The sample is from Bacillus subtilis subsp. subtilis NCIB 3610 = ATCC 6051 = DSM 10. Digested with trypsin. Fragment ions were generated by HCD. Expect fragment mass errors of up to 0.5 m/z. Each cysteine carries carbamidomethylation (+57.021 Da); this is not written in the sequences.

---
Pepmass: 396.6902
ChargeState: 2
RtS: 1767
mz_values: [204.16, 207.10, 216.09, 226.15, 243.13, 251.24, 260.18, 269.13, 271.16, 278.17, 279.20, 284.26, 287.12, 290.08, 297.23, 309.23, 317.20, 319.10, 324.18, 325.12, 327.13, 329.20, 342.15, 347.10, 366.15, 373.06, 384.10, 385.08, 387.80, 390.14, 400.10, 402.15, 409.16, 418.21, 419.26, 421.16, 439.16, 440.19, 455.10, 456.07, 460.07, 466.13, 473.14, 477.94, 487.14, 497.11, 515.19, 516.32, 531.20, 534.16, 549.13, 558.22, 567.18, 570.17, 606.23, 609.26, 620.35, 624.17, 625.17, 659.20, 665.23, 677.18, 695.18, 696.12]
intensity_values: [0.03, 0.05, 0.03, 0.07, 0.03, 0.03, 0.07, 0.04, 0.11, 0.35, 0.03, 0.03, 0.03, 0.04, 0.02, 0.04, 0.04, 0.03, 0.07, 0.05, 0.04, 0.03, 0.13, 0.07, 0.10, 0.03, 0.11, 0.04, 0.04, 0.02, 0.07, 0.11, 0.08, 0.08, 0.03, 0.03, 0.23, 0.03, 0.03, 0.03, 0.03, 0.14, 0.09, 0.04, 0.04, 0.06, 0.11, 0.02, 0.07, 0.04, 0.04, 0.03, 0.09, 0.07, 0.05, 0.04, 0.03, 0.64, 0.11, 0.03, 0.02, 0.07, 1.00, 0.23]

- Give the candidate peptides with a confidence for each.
  PAGTGMMK (99%)

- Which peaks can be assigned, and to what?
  {"y2": 278.17, "y3": 409.16, "y4": 466.13, "y5": 567.18, "y6": 624.17, "y7": 695.18, "b3": 226.15, "b4": 327.13, "b5": 384.10, "b6": 515.19, "y5-H2O": 549.13, "y6-H2O": 606.23, "b5-H2O": 366.15, "b6-H2O": 497.11, "b6 isotope": 516.32, "y6 isotope": 625.17, "y7 isotope": 696.12}

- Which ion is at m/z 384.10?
  m/z 384.10 is assigned as b5, that is, the first 5 residues (PAGTG), charge 1+.

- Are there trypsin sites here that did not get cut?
  None present.